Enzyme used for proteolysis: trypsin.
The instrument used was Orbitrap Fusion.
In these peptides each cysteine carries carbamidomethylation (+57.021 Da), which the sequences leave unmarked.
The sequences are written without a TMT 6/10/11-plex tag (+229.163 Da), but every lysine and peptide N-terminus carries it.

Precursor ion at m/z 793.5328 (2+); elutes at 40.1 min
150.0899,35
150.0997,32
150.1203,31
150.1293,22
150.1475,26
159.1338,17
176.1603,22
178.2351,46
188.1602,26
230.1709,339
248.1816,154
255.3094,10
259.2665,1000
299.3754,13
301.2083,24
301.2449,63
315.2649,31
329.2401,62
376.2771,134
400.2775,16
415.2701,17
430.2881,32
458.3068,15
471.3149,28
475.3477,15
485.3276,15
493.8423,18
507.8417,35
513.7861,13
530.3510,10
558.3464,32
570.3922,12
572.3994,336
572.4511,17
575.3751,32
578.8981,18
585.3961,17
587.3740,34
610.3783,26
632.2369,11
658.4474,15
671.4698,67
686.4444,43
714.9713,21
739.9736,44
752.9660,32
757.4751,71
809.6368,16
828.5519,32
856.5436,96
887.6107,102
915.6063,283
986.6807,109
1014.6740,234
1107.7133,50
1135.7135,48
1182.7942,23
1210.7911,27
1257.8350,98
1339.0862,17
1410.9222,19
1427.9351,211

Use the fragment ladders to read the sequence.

The precursor is at m/z 793.5328, its charge is 2+, and its neutral mass is 1585.051 Da.

The y ions, taken from the C-terminus, build up from water plus a proton (19.018):
y1 376.2771: +357.2593 = K(+229.16)
y2 475.3477: +99.0706 = V
y3 572.3994: +97.0517 = P
y4 671.4698: +99.0704 = V
y ion 1257.8350: +586.3652 = unidentified residues
What is left from the last y ion to MH+: 328.22 = V with the terminal +229.16

From the N-terminus, the b series, with one proton (1.007) as its origin:
b1 329.2401: +328.2328 = V with the terminal +229.16
b2 430.2881: +101.0480 = T
b3 558.3464: +128.0583 = Q
b4 915.6063: +357.2599 = K(+229.16)
b5 1014.6740: +99.0677 = V
b7 1210.7911: +196.1171 = a gap that fits P + V (order open)
Remaining mass between the last b ion and MH+ - H2O: 357.26 = K(+229.16)

The match is VTQKVPVK (calculated mass 1585.054 Da).

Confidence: 99%
Assignments: 230.1709 -> tag ion, 572.3994 -> y3, 915.6063 -> b4, 1014.6740 -> b5, 376.2771 -> y1, 986.6807 -> a5, 887.6107 -> a4, 1257.8350 -> y7, 671.4698 -> y4, 301.2449 -> a1, 329.2401 -> b1, 686.4444 -> internal TQKV, 507.8417 -> b5²⁺, 587.3740 -> internal TQK, 558.3464 -> b3, 430.2881 -> b2, 1210.7911 -> b7, 578.8981 -> y6²⁺, 585.3961 -> internal QKV, 475.3477 -> y2, 458.3068 -> b4²⁺, 530.3510 -> a3